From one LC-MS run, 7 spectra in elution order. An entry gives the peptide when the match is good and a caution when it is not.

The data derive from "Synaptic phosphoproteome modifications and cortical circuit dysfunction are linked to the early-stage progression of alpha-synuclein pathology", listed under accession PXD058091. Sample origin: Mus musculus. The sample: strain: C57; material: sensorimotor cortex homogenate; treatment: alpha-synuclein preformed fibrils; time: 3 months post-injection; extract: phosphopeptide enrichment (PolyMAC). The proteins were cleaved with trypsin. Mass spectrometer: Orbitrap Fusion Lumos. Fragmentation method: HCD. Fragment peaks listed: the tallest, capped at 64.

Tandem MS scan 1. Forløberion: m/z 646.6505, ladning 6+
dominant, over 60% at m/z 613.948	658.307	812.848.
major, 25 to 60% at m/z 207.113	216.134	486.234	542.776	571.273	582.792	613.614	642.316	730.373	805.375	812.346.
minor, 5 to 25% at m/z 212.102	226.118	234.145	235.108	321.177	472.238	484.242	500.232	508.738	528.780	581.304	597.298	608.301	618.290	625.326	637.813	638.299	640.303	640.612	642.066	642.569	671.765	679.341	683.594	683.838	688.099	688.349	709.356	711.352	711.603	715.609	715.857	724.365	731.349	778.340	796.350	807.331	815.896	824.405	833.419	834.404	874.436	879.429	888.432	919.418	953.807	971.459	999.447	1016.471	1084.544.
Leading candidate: SFESKPSAHLPAGHHSEPAKPVHSQSQPNFSSYSSK, very likely
Intensity explained: 38% | Bonds covered: 12 of 35 | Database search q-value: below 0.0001 | Protein match: Tight junction protein 1 (Tjp1, P39447) | Position in protein: 1365-1400
Fragment matches:
207.113,a2
216.134,y2-H2O
226.118,internal-PAG
234.145,y2
235.108,b2
321.177,y3
484.242,y4
486.234,b9 2+
508.738,y9 2+
542.776,b10 2+
571.273,y5
582.792,b11-NH3 2+
658.307,y6
805.375,y7
834.404,b8
919.418,y8
953.807,b27 3+
971.459,b9
999.447,y9-NH3
1016.471,y9
1084.544,b10

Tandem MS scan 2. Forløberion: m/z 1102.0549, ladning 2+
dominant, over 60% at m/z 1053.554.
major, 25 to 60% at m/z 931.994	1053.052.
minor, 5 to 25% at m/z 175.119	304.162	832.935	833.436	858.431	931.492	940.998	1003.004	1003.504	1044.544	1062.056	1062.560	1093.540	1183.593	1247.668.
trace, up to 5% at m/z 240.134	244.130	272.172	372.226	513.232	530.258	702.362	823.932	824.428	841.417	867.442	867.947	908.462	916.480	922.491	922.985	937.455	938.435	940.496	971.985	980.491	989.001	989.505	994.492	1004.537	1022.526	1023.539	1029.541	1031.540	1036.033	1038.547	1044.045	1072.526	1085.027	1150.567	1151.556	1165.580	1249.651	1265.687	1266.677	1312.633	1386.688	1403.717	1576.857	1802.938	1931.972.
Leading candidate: DKQWLEHVQQEEQPRPR, very likely
Intensity explained: 14% | Bonds covered: 6 of 16 | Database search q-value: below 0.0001 | Protein match: Intersectin-1 (Itsn1, Q9Z0R4) | Position in protein: 656-672
Fragment matches:
175.119,y1
244.130,b2
272.172,y2
702.362,y11 2+
937.455,b7
971.985,y15-NH3 2+
980.491,y15 2+
1036.033,y16-NH3 2+
1044.544,y16 2+
1093.540,precursor-NH3 2+
1150.567,y9-NH3
1386.688,y11-NH3
1403.717,y11

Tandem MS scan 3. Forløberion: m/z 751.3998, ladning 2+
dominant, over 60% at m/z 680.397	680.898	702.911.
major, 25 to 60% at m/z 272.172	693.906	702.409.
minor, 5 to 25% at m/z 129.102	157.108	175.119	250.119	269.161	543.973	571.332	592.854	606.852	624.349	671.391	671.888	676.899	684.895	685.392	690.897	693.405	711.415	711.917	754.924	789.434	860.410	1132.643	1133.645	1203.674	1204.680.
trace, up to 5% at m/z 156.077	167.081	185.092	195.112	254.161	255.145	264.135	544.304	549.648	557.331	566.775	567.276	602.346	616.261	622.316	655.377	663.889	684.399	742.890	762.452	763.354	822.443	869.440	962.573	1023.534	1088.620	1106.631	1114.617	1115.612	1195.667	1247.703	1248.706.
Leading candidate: RPPVVVNLSTS[+79.9663]PR, very likely
Intensity explained: 23% | Bonds covered: 5 of 12 | Protein match: Apical junction component 1 homolog (Ajm1, A2AJA9) | Position in protein: 489-501
Fragment matches:
157.108,y1-H2O
175.119,y1
254.161,b2
255.145,y2-NH3
272.172,y2
624.349,y12-H3PO4 2+
702.409,precursor-H3PO4 2+
742.890,precursor-NH3 2+
762.452,b7
962.573,b9
1132.643,b11-H3PO4
1133.645,b11-H3PO4 13C
1247.703,y12-H3PO4
1248.706,y12-H3PO4 13C

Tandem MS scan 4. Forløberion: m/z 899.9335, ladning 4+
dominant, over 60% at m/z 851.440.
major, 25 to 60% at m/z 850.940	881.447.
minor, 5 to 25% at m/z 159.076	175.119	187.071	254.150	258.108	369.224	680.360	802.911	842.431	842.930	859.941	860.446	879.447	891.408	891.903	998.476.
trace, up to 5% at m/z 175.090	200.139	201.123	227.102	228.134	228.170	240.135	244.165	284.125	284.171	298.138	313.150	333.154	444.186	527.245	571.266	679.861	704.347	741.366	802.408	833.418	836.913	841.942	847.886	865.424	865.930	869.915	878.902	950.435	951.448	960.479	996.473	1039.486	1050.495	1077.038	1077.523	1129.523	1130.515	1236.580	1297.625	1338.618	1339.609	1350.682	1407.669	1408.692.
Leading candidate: GEAMATVVKPEESPAEVTS[+79.9663]PVGPEKDPGSAAEPPR, likely or GEAMATVVKPEES[+79.9663]PAEVTSPVGPEKDPGSAAEPPR, long shot
Localization is not certain.
Protein match: SR-related and CTD-associated factor 4 (Scaf4, Q7TSH6) | Position in protein: 1149-1183
Fragment matches, taking the likeliest candidate:
159.076,a2
175.119,y1
187.071,b2
254.150,internal-PVG
258.108,b3
284.125,internal-GPE
298.138,internal-PAE
313.150,internal-PGSA
369.224,y3
704.347,y14 2+
741.366,b8-H2O
802.408,y16 2+
802.911,y16 2+ 13C
836.913,y17-H3PO4 2+
881.447,y9
996.473,y10
1050.495,y20 2+
1236.580,y12-NH3

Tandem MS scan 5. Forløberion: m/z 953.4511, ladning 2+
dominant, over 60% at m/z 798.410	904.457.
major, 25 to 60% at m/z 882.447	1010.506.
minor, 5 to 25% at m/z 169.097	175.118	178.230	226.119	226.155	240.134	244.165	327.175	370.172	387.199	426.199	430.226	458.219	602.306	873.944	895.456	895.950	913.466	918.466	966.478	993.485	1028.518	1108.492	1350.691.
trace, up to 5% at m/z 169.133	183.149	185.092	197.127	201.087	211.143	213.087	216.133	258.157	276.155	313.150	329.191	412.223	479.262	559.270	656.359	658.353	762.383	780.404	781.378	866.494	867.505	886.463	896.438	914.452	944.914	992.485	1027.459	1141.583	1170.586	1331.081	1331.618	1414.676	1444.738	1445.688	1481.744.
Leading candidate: RTS[+79.9663]MPLLNDPQSVPDR, very likely
Intensity explained: 55% | Bonds covered: 6 of 15 | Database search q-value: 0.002 | Protein match: Diacylglycerol kinase iota (Dgki, D3YWQ0) | Position in protein: 703-718
Fragment matches:
169.133,internal-VP-CO
175.118,y1
183.149,internal-PL-CO
185.092,internal-DP-CO
197.127,internal-VP
211.143,internal-PL
213.087,internal-DP
226.119,internal-PQ
258.157,b2
313.150,internal-PQS
327.175,b3-H3PO4
370.172,y3-NH3
387.199,y3
458.219,b4-H3PO4
780.404,y7-H2O
781.378,y7-NH3
798.410,y7
904.457,precursor-H3PO4 2+
1010.506,b9-H3PO4
1108.492,b9
1350.691,y12
1481.744,y13

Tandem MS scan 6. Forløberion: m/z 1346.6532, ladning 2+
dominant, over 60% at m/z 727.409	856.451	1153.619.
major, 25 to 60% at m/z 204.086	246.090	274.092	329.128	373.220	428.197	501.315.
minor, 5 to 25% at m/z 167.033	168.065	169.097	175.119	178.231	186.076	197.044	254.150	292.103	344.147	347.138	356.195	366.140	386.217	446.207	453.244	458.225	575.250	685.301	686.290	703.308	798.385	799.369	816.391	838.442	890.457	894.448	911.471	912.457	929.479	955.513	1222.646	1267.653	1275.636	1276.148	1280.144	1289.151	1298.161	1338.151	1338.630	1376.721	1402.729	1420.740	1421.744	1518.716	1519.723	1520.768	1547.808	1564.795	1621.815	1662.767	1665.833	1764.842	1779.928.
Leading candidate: NMTVEQLLTGSPTS[+79.9663]PTVEPEKPTR, near certain
Intensity explained: 65% | Bonds covered: 16 of 23 | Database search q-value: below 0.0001 | Protein match: (E3-independent) E2 ubiquitin-conjugating enzyme UBE2O (Ube2o, Q6ZPJ3) | Position in protein: 823-846
Fragment matches:
175.119,y1
246.090,b2
329.128,b3-H2O
347.138,b3
356.195,y3-NH3
373.220,y3
428.197,b4-H2O
446.207,b4
458.225,internal-TVEQ
501.315,y4
575.250,b5
685.301,b6-H2O
703.308,b6
727.409,y6
798.385,b7-H2O
799.369,b7-NH3
816.391,b7
838.442,y7-H2O
856.451,y7
911.471,b8-H2O
912.457,b8-NH3
929.479,b8
955.513,y8
1153.619,y10
1222.646,y11-H3PO4
1420.740,y13-H3PO4
1421.744,y13-H3PO4 13C
1518.716,y13
1519.723,y13 13C
1564.795,y15-H3PO4
1662.767,y15
1665.833,y16-H3PO4

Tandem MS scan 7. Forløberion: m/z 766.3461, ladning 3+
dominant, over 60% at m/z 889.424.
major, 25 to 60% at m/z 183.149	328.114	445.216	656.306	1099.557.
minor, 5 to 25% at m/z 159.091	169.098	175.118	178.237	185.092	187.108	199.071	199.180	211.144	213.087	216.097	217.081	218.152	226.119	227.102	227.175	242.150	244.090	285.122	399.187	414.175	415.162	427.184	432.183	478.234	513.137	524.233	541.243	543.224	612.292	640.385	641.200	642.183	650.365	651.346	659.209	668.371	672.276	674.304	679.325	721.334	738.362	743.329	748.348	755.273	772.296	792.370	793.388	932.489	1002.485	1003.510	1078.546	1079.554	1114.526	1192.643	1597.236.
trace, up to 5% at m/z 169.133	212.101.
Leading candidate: QSS[+79.9663]FEIPDDVPLPAGWEMAK, very likely
Intensity explained: 49% | Bonds covered: 9 of 19 | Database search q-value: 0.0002 | Protein match: Transcriptional coactivator YAP1 (Yap1, P46938) | Position in protein: 147-166
Fragment matches:
159.091,W immonium
199.071,b2-NH3
216.097,b2
218.152,y2
226.119,internal-PAG
285.122,b3-H3PO4
328.114,internal-PDD
427.184,internal-PDDV
432.183,b4-H3PO4
445.216,y8 2+
478.234,y4
513.137,b4-NH3
524.233,internal-PDDVP
541.243,internal-PAGWE
641.200,b5-H2O
642.183,b5-NH3
659.209,b5
721.334,y6
755.273,b6-NH3
772.296,b6
792.370,y7
889.424,y8
1099.557,y10